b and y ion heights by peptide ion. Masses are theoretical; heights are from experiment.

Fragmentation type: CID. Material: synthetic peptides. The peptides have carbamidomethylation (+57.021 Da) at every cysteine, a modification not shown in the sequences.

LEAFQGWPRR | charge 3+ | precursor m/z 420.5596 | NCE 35
- peak 166.114 1 y2++
- peak 175.119 1 y1
- peak 243.134 29 b2
- peak 307.680 1 y4++
- peak 314.171 3 b3
- peak 331.220 1 y2
- peak 336.190 1 y5++
- peak 400.220 4 y6++
- peak 428.273 1 y3
- peak 461.239 1 b4
- peak 473.754 8 y7++
- peak 509.272 100 y8++
- peak 543.280 1 b9++
- peak 573.794 33 y9++
- peak 589.298 1 b5
- peak 614.352 1 y4
- peak 646.320 1 b6
- peak 799.432 1 y6
- peak 832.399 1 b7

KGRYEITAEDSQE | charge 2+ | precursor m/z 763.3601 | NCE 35
- peak 276.119 5 y2
- peak 342.225 4 b3
- peak 363.151 18 y3
- peak 374.211 1 b6++
- peak 424.735 5 b7++
- peak 460.253 12 b8++
- peak 478.178 8 y4
- peak 505.288 5 b4
- peak 524.775 12 b9++
- peak 582.288 42 b10++
- peak 607.221 12 y5
- peak 625.804 29 b11++
- peak 634.331 65 b5
- peak 678.258 10 y6
- peak 689.833 77 b12++
- peak 699.313 17 y12++
- peak 747.415 59 b6
- peak 779.305 12 y7
- peak 848.462 19 b7
- peak 892.389 11 y8
- peak 919.500 45 b8
- peak 1021.432 2 y9
- peak 1048.542 63 b9
- peak 1163.569 100 b10
- peak 1184.495 2 y10
- peak 1250.601 19 b11
- peak 1340.596 3 y11
- peak 1378.660 2 b12
- peak 1397.618 22 y12

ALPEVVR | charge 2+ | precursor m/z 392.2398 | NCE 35
- peak 175.119 1 y1
- peak 185.128 7 b2
- peak 274.187 1 y2
- peak 282.181 1 b3
- peak 300.179 100 y5++
- peak 356.721 1 y6++
- peak 373.256 1 y3
- peak 411.224 1 b4
- peak 502.298 1 y4
- peak 510.292 1 b5
- peak 599.351 27 y5
- peak 609.361 1 b6
- peak 712.435 1 y6

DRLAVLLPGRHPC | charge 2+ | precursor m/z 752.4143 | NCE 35
- peak 272.135 1 b2
- peak 276.101 4 y2
- peak 362.171 1 y6++
- peak 385.219 1 b3
- peak 391.250 1 b7++
- peak 413.160 2 y3
- peak 418.713 1 y7++
- peak 456.257 1 b4
- peak 468.287 1 b9++
- peak 475.255 1 y8++
- peak 524.790 3 y9++
- peak 546.338 8 b10++
- peak 555.325 2 b5
- peak 560.308 1 y10++
- peak 569.261 1 y4
- peak 614.867 5 b11++
- peak 616.850 1 y11++
- peak 626.283 1 y5
- peak 663.394 3 b12++
- peak 668.409 4 b6
- peak 694.901 100 y12++
- peak 723.336 15 y6
- peak 781.493 8 b7
- peak 836.420 5 y7
- peak 878.546 1 b8
- peak 935.567 2 b9
- peak 949.504 6 y8
- peak 1048.572 3 y9
- peak 1091.668 4 b10
- peak 1119.609 3 y10
- peak 1228.727 1 b11
- peak 1232.693 5 y11
- peak 1325.780 1 b12
- peak 1388.794 1 y12

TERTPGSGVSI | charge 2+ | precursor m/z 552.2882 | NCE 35
- peak 219.134 50 y2
- peak 231.098 4 b2
- peak 293.153 1 b5++
- peak 318.202 2 y3
- peak 321.664 1 b6++
- peak 365.180 1 b7++
- peak 375.224 2 y4
- peak 387.199 5 b3
- peak 393.691 2 b8++
- peak 437.243 2 y9++
- peak 443.225 49 b9++
- peak 462.256 2 y5
- peak 486.741 84 b10++
- peak 488.246 30 b4
- peak 501.764 1 y10++
- peak 519.277 3 y6
- peak 585.299 1 b5
- peak 616.330 27 y7
- peak 642.321 4 b6
- peak 717.378 4 y8
- peak 729.353 9 b7
- peak 786.374 7 b8
- peak 873.479 11 y9
- peak 885.442 100 b9
- peak 972.474 4 b10
- peak 1002.521 1 y10

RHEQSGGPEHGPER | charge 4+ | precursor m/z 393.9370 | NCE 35
- peak 141.741 1 b3+++
- peak 147.587 5 b2++
- peak 175.119 7 y1
- peak 199.103 1 y5+++
- peak 212.109 8 b3++
- peak 213.438 1 b5+++
- peak 229.622 3 y4++
- peak 232.446 1 b6+++
- peak 242.117 1 y6+++
- peak 274.468 3 y7+++
- peak 276.138 38 b4++
- peak 283.804 2 b8+++
- peak 294.167 32 b2
- peak 298.151 35 y5++
- peak 304.162 4 y2
- peak 312.483 2 y9+++
- peak 319.654 12 b5++
- peak 326.818 1 b9+++
- peak 341.493 6 y10+++
- peak 348.165 4 b6++
- peak 372.504 71 b10+++
- peak 376.675 19 b7++
- peak 384.179 100 y11+++
- peak 401.214 14 y3
- peak 411.199 18 y7++
- peak 423.210 10 b3
- peak 425.202 6 b8++
- peak 427.194 5 y12+++
- peak 439.709 13 y8++
- peak 458.236 60 y4
- peak 466.876 17 b13+++
- peak 468.220 48 y9++
- peak 489.723 40 b9++
- peak 511.736 62 y10++
- peak 551.268 6 b4
- peak 558.253 5 b10++
- peak 575.765 1 y11++
- peak 586.763 1 b11++
- peak 595.295 5 y5
- peak 635.290 1 b12++
- peak 638.300 1 b5
- peak 640.287 1 y12++
- peak 695.322 1 b6
- peak 708.816 1 y13++
- peak 724.337 1 y6
- peak 752.343 3 b7
- peak 849.396 1 b8
- peak 878.411 1 y8
- peak 935.433 1 y9
- peak 978.439 1 b9

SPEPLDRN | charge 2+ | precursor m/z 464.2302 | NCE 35
- peak 133.061 1 y1
- peak 185.092 16 b2
- peak 259.140 3 y4++
- peak 289.162 9 y2
- peak 307.666 5 y5++
- peak 314.135 32 b3
- peak 372.188 3 y6++
- peak 398.203 5 b7++
- peak 404.189 17 y3
- peak 411.187 1 b4
- peak 420.714 18 y7++
- peak 517.273 8 y4
- peak 524.271 1 b5
- peak 614.326 100 y5
- peak 639.298 2 b6
- peak 743.368 15 y6
- peak 795.400 1 b7
- peak 840.421 1 y7

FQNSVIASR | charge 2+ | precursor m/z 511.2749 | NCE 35
- peak 175.119 2 y1
- peak 223.640 1 y4++
- peak 262.151 7 y2
- peak 273.174 1 y5++
- peak 276.134 45 b2
- peak 333.188 20 y3
- peak 390.177 7 b3
- peak 437.741 6 y8++
- peak 446.272 47 y4
- peak 477.209 6 b4
- peak 545.341 15 y5
- peak 576.278 11 b5
- peak 632.373 18 y6
- peak 689.362 4 b6
- peak 746.416 100 y7
- peak 760.399 2 b7
- peak 847.431 1 b8
- peak 874.474 1 y8